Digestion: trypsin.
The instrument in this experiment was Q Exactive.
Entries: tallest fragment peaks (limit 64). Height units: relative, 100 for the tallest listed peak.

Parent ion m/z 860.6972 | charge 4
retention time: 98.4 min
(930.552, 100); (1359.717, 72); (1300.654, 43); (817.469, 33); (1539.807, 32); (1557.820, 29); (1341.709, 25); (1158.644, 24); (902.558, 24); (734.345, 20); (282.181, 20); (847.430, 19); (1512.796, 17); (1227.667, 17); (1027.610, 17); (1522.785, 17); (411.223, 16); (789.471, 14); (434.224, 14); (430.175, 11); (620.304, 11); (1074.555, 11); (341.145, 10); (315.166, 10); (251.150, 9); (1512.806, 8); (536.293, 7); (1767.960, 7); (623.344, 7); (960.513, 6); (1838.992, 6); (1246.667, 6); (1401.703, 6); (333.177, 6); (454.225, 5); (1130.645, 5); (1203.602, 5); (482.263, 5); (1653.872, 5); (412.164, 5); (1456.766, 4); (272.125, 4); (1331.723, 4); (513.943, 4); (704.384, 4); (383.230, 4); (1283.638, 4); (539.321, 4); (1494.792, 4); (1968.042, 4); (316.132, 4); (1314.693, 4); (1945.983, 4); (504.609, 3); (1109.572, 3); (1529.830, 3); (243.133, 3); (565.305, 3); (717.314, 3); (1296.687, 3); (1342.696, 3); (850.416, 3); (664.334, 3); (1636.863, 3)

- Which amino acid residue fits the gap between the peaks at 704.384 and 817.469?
  The residue mass of leucine or isoleucine (L/I) is 113.084, which matches the gap of 113.085.

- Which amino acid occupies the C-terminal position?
  Lysine, i.e. K.

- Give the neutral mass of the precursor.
  3438.760 Da; that is (m/z − 1.00728) times 4.

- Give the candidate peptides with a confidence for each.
  HIERPAILPMSNPTPLAEATPENLLNWTEGK
Reliability: 0.99

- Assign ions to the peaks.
  y3 = 333.18, y4 = 434.22, y5 = 620.30, y6 = 734.35, y7 = 847.43, y8 = 960.51, y9 = 1074.56, y10 = 1203.60, y11 = 1300.65, y12 = 1401.70, b2 = 251.15, b4 = 536.29, b6 = 704.38, b7 = 817.47, b8 = 930.55, b9 = 1027.61, b10 = 1158.64, b11^2+ = 623.34, b12 = 1359.72, b13 = 1456.77, b14 = 1557.82, b16 = 1767.96, b17 = 1838.99, b18 = 1968.04, y3-H2O = 315.17, y6-NH3 = 717.31, y11-NH3 = 1283.64, b11-H2O = 1227.67, b12-H2O = 1341.71, b12-NH3 = 1342.70, b14-H2O = 1539.81, b15-H2O = 1636.86, a7 = 789.47, a8 = 902.56, a10 = 1130.65, a12 = 1331.72, a14 = 1529.83, IE internal = 243.13, AEA internal = 272.13, PAI internal = 282.18, PMS internal = 316.13, PEN internal = 341.15, TPLA internal = 383.23, PLAE internal = 411.22, PMSN internal = 430.18, PLAEA internal = 482.26

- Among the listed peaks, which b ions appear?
  b2, b4, b6, b7, b8, b9, b10, b11, b12, b13, b14, b16, b17 and b18.

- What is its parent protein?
  malate dehydrogenase (oxaloacetate-decarboxylating) (BG04_4361, A0A0B6AWL7), residues 410 to 440.

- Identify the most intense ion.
  m/z: 930.552 | Ion: b8 | Description: the first 8 residues (HIERPAIL), charge 1+